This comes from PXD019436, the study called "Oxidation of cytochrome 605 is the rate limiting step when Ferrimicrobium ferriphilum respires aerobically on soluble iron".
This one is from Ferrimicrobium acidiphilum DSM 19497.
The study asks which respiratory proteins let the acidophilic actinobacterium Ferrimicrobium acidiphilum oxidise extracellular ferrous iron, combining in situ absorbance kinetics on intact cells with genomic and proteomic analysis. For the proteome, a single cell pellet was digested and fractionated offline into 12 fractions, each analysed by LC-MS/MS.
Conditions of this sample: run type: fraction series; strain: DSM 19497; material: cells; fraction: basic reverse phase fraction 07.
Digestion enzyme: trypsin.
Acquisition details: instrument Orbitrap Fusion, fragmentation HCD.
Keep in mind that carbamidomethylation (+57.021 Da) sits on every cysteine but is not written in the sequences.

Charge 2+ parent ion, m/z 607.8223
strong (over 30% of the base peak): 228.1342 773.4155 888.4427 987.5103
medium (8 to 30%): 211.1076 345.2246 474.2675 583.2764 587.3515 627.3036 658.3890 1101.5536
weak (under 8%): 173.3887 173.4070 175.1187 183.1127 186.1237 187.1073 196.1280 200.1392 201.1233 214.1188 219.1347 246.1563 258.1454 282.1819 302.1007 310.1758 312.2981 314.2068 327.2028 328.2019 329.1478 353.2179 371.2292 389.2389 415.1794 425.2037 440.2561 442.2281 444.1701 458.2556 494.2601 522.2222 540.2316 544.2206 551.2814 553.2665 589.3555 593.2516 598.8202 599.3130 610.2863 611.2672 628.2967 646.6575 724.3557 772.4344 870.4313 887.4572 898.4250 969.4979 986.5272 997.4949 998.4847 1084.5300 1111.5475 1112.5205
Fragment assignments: 175.1187 -> y1 +R | 246.1563 -> y2 +A | 345.2246 -> y3 +V | 474.2675 -> y4 +Q[Deamidated] | 587.3515 -> y5 +L | 658.3890 -> y6 +A | 773.4155 -> y7 +N[Deamidated] | 888.4427 -> y8 +D | 987.5103 -> y9 +V | 494.2601 -> y9^2 | 1101.5536 -> y10 +N | 551.2814 -> y10^2 | 228.1342 -> b2 +LN | 327.2028 -> b3 +V | 442.2281 -> b4 +D | 628.2967 -> b6 +N[Deamidated]A | 969.4979 -> b9 +LQ[Deamidated]V | 328.2019 -> y3-17 | 1084.5300 -> y10-17 | 211.1076 -> b2-17 | 310.1758 -> b3-17 | 425.2037 -> b4-17 | 540.2316 -> b5-17 | 610.2863 -> b6-18 | 611.2672 -> b6-17 | 724.3557 -> b7-17 | 200.1392 -> a2 | 598.8202 -> prec-18^2 | 599.3130 -> prec-17^2 | 186.1237 -> NV-28 internal | 214.1188 -> NV internal | 302.1007 -> DN[Deamidated]A internal | 329.1478 -> NVD internal | 415.1794 -> DN[Deamidated]AL internal | 444.1701 -> NVDN[Deamidated] internal
Candidate peptides:
#1 LNVDN[Deamidated]ALQ[Deamidated]VAR: firm, 99%
Modifications: deamidation on N5 and deamidation on Q8
Mass error: -0.2 ppm
Matched intensity: 78%
Bonds covered: 10 of 10
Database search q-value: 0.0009
Organism: Ferrimicrobium acidiphilum